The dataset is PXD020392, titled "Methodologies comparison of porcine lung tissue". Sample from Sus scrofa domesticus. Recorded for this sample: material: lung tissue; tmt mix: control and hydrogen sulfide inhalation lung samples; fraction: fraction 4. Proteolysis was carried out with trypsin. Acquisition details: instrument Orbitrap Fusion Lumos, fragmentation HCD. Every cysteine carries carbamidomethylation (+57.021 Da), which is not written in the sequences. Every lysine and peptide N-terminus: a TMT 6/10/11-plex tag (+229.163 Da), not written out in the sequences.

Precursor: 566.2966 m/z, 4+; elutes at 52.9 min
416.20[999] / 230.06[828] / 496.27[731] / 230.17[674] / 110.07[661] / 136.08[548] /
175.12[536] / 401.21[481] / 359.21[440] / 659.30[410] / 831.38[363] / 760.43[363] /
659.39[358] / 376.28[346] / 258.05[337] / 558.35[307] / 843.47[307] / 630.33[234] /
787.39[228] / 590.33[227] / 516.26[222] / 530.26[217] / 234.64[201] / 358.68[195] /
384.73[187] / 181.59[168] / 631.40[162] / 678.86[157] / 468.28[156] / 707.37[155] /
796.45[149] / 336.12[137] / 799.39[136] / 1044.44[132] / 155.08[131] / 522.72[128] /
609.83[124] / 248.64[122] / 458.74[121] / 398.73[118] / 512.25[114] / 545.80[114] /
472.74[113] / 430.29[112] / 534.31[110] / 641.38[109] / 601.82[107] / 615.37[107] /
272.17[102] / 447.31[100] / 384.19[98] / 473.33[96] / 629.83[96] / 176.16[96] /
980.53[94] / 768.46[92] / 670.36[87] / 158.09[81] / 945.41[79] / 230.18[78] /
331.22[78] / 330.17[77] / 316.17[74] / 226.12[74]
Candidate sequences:
1) LSQTHPS[Dehydrated]QQHM[Oxidation]GLSQTVR | 85%
PTMs: dehydration on S7 and oxidation on M11
Elemental formula: C92[13C]4H157N30[15N]O30S
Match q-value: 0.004
Measured neutral mass: 2261.157 Da
Residues whose order the peaks leave open: L1-S2, P6-Q8, H10-M11, G12-L13, S14-V17
Assignments: 110.07 -> imm(H) | 158.09 -> y1-NH3 | 175.12 -> y1 | 230.17 -> tag ion | 398.73 -> b5++ | 430.29 -> b2 | 545.80 -> b8++ | 558.35 -> b3 | 590.33 -> y5 | 609.83 -> b9++ | 631.40 -> a4 | 641.38 -> b4-H2O | 659.39 -> b4 | 760.43 -> y7 | 768.46 -> a5 | 796.45 -> b5 | 843.47 -> y8-CH4SO | 980.53 -> y9-CH4SO